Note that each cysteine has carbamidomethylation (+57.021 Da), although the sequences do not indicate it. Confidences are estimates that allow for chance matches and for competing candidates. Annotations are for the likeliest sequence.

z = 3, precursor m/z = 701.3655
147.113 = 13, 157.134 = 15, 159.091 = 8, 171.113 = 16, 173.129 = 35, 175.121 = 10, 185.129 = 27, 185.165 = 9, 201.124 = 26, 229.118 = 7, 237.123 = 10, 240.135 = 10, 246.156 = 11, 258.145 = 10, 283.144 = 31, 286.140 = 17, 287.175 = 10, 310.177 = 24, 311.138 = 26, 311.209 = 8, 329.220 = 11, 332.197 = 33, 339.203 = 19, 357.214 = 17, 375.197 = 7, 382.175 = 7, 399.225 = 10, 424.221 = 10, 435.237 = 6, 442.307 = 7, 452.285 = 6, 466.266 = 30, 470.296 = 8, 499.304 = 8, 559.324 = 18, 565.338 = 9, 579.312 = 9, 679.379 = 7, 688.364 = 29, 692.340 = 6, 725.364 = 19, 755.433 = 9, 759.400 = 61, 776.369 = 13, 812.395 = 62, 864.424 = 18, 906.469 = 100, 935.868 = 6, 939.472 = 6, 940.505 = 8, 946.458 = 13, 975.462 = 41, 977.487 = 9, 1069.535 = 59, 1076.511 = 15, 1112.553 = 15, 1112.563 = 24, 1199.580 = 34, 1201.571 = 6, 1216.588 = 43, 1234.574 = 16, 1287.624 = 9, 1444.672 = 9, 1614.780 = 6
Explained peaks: y1 (147.113) | b2 (171.113) | b3-H2O (240.135) | b3 (258.145) | int(GID) (286.140) | y2 (310.177) | a4 (329.220) | b4-H2O (339.203) | b4 (357.214) | int(IGID) (399.225) | b5-H2O (452.285) | y4 (466.266) | b5 (470.296) | y5 (565.338) | y6 (725.364) | b8 (755.433) | y7 (812.395) | y8 (975.462) | y9 (1076.511) | y11 (1234.574) | y13-H2O (1444.672) | y15-H2O (1614.780)
Peptide: LGSVIGIDLGTTYSCVGVYK
Probability correct: 99%
Modified residues: only the fixed ones; Chemical formula: C94H152N22O30S; Calculated monoisotopic mass: 2101.0765 Da; Error: -0.9 ppm; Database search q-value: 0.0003

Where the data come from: The sample is from Arabidopsis thaliana. Roots labeled with 150 µM biotin for 1 h; streptavidin bead enrichment of biotinylated proteins, SDS-PAGE in-gel trypsin digest, C18 StageTip cleanup; nanoLC-MS/MS on Q Exactive HF, DDA top10 HCD. Sample conditions: strain: Col-0; material: root; treatment: biotin 150 µM, 1 h; extract: streptavidin pull-down of biotinylated proteins. Cleaved with trypsin. The experiment used Q Exactive HF as its mass spectrometer. Charge deconvolution was applied to those fragments whose charge was readable.